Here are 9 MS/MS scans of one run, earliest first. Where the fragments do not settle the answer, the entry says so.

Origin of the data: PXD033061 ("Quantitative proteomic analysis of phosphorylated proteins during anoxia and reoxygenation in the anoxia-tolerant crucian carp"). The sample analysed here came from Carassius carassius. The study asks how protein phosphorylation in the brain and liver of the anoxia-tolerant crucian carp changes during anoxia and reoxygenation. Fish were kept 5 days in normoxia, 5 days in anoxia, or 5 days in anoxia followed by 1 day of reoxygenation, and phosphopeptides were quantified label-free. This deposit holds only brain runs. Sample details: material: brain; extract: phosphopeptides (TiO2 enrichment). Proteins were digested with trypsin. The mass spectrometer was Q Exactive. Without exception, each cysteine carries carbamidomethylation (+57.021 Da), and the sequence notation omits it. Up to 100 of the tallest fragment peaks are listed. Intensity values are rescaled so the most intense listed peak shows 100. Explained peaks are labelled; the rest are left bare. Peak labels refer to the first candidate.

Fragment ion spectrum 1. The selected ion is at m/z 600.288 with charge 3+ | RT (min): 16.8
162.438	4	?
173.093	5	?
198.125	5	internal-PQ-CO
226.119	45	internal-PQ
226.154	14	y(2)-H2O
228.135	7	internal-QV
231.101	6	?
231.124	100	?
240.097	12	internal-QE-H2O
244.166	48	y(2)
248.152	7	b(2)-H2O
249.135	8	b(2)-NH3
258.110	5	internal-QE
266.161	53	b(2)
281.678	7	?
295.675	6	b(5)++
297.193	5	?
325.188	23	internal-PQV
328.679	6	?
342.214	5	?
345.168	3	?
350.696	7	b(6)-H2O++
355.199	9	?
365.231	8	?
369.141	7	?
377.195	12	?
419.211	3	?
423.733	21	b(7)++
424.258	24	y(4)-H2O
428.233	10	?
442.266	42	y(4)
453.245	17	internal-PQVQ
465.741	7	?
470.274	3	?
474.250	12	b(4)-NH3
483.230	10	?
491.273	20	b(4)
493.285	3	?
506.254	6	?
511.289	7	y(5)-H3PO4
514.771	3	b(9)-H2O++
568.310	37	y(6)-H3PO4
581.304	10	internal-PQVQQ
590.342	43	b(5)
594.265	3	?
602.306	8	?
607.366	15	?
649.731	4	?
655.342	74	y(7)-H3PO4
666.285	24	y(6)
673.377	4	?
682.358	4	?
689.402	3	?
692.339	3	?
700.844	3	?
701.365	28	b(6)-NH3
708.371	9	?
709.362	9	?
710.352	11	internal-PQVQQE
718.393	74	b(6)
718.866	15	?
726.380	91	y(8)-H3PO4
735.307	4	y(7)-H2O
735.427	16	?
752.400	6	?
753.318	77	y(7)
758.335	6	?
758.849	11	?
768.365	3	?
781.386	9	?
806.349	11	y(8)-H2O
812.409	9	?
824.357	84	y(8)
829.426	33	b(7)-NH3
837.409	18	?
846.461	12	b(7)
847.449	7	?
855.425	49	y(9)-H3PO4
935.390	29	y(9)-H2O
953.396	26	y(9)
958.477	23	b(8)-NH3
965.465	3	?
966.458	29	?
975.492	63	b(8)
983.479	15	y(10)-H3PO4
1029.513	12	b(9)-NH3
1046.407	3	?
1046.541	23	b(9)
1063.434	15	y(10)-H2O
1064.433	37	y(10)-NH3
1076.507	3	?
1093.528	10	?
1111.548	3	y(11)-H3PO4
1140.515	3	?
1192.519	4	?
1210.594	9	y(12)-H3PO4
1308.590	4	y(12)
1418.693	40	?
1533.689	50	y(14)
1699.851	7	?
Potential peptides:
1. KHPQVQQEASGS[+79.9663]PTPK	fairly high
Monoisotopic mass: 1797.8411 Da | Bond coverage: 10 of 15 | Neutral mass: 1797.842 Da | Residues whose order the peaks leave open: K1-H2, P3-Q4, G11-S12, P13-T14, P15-K16

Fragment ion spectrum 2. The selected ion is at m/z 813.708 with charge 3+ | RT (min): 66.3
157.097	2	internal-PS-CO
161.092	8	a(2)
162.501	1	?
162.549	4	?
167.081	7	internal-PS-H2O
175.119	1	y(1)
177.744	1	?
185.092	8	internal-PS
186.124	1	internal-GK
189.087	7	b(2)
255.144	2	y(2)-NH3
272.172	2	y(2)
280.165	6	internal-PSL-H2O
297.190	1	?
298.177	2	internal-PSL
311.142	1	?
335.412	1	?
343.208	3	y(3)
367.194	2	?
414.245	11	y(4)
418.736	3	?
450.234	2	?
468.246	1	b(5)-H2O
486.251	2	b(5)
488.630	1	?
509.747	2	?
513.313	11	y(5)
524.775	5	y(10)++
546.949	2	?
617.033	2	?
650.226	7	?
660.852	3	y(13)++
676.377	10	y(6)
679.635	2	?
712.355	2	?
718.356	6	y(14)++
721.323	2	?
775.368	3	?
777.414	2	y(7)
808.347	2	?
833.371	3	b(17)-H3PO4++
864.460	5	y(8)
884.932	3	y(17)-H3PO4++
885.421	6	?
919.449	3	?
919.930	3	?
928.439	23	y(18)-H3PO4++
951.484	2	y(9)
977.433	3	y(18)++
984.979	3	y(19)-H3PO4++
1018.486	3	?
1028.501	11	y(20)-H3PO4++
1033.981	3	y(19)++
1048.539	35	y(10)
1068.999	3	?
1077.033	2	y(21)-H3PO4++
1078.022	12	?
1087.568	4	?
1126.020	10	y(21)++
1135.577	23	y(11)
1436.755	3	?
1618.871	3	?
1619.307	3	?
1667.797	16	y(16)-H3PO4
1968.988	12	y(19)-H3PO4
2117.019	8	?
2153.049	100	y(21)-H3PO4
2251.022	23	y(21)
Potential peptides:
1. STPSLSTYS[+79.9663]DGKSPSSTYVAAPR	low
2. STPSLST[+79.9663]YSDGKSPSSTYVAAPR	low
The peaks do not settle the modification site.
Neutral mass: 2438.102 Da

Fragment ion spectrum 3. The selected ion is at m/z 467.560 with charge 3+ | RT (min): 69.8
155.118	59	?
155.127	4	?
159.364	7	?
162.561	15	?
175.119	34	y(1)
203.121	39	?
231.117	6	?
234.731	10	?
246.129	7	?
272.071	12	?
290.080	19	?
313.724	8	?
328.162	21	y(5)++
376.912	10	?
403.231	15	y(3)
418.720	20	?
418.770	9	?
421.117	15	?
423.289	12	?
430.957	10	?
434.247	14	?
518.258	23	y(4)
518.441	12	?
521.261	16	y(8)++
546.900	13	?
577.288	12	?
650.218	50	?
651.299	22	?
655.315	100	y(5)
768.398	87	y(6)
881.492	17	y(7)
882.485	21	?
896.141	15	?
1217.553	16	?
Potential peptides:
1. IMDCIIHDIDR	high
Monoisotopic mass: 1399.6588 Da | Bond coverage: 7 of 10 | Neutral mass: 1399.658 Da | Residues whose order the peaks leave open: I1-D3, I9-D10

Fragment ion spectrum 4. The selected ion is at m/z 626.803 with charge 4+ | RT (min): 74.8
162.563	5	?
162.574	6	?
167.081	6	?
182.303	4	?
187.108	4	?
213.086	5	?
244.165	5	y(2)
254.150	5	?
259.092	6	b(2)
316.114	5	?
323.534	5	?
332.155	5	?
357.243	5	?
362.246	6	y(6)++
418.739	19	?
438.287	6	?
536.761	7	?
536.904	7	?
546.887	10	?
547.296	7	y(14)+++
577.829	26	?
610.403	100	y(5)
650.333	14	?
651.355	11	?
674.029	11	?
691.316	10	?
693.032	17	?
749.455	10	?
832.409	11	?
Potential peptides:
1. EEAGS[+79.9663]PVDSKTELDQDLPLRPK	low
2. EEAGSPVDS[+79.9663]KTELDQDLPLRPK	very low
3. EEAGSPVDSKT[+79.9663]ELDQDLPLRPK	very low
The peaks do not settle the modification site.
Neutral mass: 2503.183 Da

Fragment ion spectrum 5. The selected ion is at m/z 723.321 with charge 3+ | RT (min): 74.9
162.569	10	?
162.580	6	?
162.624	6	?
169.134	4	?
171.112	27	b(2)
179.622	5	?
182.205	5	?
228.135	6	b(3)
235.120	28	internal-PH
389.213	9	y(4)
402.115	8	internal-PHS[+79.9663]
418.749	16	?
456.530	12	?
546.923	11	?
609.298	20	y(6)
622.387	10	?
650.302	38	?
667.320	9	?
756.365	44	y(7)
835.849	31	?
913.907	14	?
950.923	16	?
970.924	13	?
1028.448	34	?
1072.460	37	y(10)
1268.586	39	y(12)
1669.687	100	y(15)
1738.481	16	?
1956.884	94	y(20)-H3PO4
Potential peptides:
1. IGGDGVPHS[+79.9663]PVSNDFGYGGQK	fairly high
Monoisotopic mass: 2166.9372 Da | Bond coverage: 8 of 20 | Neutral mass: 2166.941 Da | Residues whose order the peaks leave open: I1-G2, D4-V6, P7-S9, P10-V11, S12-D14, G16-Y17, G18-K21

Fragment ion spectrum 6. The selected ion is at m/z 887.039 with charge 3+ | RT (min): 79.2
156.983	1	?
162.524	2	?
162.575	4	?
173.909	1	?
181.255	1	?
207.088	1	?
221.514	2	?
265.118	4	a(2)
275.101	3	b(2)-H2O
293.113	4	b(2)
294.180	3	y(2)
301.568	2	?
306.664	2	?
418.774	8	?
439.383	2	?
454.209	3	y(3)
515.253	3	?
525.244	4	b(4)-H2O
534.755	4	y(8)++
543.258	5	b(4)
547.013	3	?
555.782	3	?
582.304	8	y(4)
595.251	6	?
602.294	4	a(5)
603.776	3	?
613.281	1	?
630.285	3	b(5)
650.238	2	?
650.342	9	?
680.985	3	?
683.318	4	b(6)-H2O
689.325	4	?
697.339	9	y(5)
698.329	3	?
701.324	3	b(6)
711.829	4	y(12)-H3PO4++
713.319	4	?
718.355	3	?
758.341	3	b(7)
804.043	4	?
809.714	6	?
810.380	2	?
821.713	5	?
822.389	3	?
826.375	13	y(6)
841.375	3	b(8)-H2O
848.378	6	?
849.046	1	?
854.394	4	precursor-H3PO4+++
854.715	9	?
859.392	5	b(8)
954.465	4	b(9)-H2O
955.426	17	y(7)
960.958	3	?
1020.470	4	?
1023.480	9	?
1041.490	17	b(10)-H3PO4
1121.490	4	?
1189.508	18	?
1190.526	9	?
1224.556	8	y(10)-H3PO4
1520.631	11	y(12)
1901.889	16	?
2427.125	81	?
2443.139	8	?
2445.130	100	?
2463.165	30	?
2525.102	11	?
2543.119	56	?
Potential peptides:
1. EYLHSAGTIS[+79.9663]PTSS[+79.9663]LEEDKCFK	low
2. EYLHSAGTIS[+79.9663]PTS[+79.9663]SLEEDKCFK	low
3. EYLHSAGTIS[+79.9663]PT[+79.9663]SSLEEDKCFK	very low
The peaks do not settle the modification site.
Neutral mass: 2658.095 Da

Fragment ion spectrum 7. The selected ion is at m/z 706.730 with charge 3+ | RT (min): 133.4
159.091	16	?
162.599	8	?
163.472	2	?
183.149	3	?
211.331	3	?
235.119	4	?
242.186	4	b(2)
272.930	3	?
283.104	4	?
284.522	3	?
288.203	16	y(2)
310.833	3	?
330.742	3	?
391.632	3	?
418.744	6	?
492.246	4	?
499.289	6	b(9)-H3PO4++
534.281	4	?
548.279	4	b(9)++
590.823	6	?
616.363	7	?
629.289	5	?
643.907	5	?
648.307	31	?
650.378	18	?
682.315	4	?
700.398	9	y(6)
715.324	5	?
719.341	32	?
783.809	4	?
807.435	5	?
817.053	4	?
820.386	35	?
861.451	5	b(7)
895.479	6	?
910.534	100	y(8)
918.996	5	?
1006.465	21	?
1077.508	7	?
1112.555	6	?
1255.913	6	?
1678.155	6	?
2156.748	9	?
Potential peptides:
1. LKES[+79.9663]PLLPHLPLLSPDLR	fairly high
Monoisotopic mass: 2117.1650 Da | Bond coverage: 6 of 17 | Neutral mass: 2117.168 Da | Residues whose order the peaks leave open: L1-K2, E3-L7, P8-H9, P11-L12, L13-D16, L17-R18

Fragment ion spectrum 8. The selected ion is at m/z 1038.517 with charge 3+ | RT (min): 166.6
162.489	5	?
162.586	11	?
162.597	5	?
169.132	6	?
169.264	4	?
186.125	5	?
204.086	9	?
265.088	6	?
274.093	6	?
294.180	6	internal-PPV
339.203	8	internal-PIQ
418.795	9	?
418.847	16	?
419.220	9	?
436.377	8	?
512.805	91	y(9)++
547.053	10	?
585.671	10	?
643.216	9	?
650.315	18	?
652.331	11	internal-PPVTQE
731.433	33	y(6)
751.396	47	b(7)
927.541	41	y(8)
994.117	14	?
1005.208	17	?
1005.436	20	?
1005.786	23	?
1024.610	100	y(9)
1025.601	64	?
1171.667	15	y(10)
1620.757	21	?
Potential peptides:
1. SPQPVLEPIQIDDDS[+79.9663]LDFPPVTQEILK	low
2. S[+79.9663]PQPVLEPIQIDDDSLDFPPVTQEILK	very low
The peaks do not settle the modification site.
Neutral mass: 3112.529 Da

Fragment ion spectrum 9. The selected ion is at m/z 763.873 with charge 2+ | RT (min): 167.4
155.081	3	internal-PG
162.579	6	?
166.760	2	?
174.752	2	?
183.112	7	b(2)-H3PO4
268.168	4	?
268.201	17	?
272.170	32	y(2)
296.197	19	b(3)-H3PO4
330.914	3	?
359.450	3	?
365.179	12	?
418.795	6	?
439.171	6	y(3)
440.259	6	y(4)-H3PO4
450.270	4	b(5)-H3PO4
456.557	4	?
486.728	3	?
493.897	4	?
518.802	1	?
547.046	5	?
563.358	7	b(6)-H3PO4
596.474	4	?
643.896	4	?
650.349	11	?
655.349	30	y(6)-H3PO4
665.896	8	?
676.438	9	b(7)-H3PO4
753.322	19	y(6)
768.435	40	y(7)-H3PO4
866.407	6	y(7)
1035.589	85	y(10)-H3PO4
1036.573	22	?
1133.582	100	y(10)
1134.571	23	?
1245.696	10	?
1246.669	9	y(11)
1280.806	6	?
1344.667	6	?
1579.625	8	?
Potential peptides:
1. LS[+79.9663]LPGLLSQVS[+79.9663]PR	high
Monoisotopic mass: 1525.7307 Da | Bond coverage: 6 of 12 | Neutral mass: 1525.731 Da | Residues whose order the peaks leave open: L1-S2, P4-L6, S8-V10, P12-R13